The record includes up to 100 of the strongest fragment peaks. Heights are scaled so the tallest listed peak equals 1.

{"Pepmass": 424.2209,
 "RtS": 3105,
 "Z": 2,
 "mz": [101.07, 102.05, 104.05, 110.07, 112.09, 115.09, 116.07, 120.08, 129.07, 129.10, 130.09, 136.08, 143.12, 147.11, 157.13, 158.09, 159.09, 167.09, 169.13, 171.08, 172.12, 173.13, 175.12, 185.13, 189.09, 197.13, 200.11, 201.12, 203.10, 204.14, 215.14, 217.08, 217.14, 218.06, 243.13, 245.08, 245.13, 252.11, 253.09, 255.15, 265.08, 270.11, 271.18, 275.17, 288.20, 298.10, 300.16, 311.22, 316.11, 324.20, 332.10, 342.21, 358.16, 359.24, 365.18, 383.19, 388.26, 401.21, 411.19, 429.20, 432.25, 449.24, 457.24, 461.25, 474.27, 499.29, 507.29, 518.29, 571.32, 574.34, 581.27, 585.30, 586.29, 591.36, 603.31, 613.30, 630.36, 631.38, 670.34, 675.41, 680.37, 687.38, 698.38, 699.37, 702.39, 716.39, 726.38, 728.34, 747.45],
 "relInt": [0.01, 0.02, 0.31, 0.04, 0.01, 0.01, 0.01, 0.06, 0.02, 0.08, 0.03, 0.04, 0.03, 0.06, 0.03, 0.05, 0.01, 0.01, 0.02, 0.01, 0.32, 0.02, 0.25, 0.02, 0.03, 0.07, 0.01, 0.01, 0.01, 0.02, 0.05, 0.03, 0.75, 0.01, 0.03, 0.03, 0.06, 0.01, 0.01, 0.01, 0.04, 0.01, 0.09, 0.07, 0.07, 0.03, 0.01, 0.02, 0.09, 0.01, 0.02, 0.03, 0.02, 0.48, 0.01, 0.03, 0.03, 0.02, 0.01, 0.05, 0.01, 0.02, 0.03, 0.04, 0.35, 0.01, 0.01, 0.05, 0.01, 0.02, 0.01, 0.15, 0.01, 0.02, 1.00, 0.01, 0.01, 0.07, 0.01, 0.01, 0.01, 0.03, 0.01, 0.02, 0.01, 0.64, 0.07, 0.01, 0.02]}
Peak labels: 175.12 (y1) | 288.20 (y2) | 359.24 (y3) | 474.27 (y4) | 603.31 (y5) | 716.39 (y6) | 245.13 (b2) | 158.09 (y1-NH3) | 271.18 (y2-NH3) | 342.21 (y3-NH3) | 457.24 (y4-NH3) | 585.30 (y5-H2O) | 698.38 (y6-H2O) | 699.37 (y6-NH3) | 217.14 (a2) | 157.13 (AI-CO internal) | 185.13 (AI internal) | 215.14 (LE-CO internal) | 217.08 (ED-CO internal) | 243.13 (LE internal) | 245.08 (ED internal) | 298.10 (EDA-H2O internal) | 300.16 (DAI internal) | 316.11 (EDA internal) | 358.16 (LED internal) | 429.20 (LEDA internal) | 102.05 (imm(E)) | 104.05 (imm(M)) | 112.09 (imm(R-NH3))
Putative peptide: MLEDAIR (near certain)
Mods: none
Molecular formula: C35H62N10O12S
Monoisotopic mass: 846.4269 Da
Matched intensity: 73%
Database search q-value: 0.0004

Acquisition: The study traces how sperm conjugation evolved across arthropods and uses comparative proteomics of spermatostyles (sperm conjugate structures) from true bugs to test for molecular convergence with beetles. Spermatostyles pooled from several males were prepared in two replicate samples per species, each split into four gel slices. The sample: organism: Cuerna striata; material: spermatostyles (pooled from several males); extract: SDS-PAGE gel slice, in-gel tryptic digest; fraction: gel slice 4. Proteolysis: trypsin. Spectra were acquired on Orbitrap Fusion Lumos.